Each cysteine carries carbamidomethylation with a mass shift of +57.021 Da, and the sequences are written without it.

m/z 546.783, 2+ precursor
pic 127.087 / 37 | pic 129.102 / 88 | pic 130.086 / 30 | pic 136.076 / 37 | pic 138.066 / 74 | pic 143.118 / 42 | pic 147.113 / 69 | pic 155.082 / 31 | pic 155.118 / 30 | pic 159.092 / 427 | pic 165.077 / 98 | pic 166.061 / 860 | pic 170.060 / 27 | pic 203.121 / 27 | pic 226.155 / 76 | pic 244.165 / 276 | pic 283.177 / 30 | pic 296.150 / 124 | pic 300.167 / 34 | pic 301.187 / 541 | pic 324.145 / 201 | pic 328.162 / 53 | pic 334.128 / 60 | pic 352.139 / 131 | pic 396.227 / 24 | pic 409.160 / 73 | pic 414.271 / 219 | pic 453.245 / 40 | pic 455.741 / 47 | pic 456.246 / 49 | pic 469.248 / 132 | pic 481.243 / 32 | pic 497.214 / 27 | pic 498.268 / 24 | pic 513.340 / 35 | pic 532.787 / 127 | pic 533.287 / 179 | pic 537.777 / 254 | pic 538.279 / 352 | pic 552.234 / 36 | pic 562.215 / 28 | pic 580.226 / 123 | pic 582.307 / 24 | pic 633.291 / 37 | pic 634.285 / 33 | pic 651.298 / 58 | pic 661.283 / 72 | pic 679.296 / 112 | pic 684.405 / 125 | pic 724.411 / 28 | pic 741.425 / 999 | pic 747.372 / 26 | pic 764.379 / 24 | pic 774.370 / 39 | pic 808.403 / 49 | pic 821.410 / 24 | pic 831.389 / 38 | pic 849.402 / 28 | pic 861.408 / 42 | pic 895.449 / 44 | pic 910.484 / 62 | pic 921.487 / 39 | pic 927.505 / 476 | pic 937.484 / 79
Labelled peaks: 147.113 y1 +K, 244.165 y2 +P, 301.187 y3 +G, 414.271 y4 +L, 513.340 y5 +V, 684.405 y7 +GN, 741.425 y8 +G, 927.505 y9 +W, 166.061 b1 +[+27.9949]-H, 352.139 b2 +W, 409.160 b3 +G, 580.226 b5 +GN, 679.296 b6 +V, 849.402 b8 +LG, 129.102 y1-H2O, 130.086 y1-NH3, 226.155 y2-H2O, 283.177 y3-H2O, 910.484 y9-NH3, 455.741 y9-NH3(2+), 334.128 b2-H2O, 562.215 b5-H2O, 661.283 b6-H2O, 774.370 b7-H2O, 831.389 b8-H2O, 138.066 a1, 324.145 a2, 552.234 a5, 651.298 a6, 821.410 a8, 537.777 parent-H2O(2+), 127.087 GP-CO internal, 155.082 GP internal, 328.162 GGNV internal, 159.092 immonium W, 456.246 y9-NH3(2+) iso1
Suggested sequence: [+27.9949]-HWGGNVLGPK
Reliability: 0.90
Mods: formylation on the N-terminus; Elemental formula: C50H73N15O13; Calculated monoisotopic mass: 1091.5512 Da; Backbone bonds with an ion: 8 of 9; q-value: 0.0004; Precursor neutral mass: 1091.551 Da; Residues the ladder does not order: G4-N5

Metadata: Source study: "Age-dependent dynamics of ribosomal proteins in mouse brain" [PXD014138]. Taxonomy: Mus musculus. The sample: strain: CD-1 IGS. Digest: trypsin. Run on Orbitrap Fusion.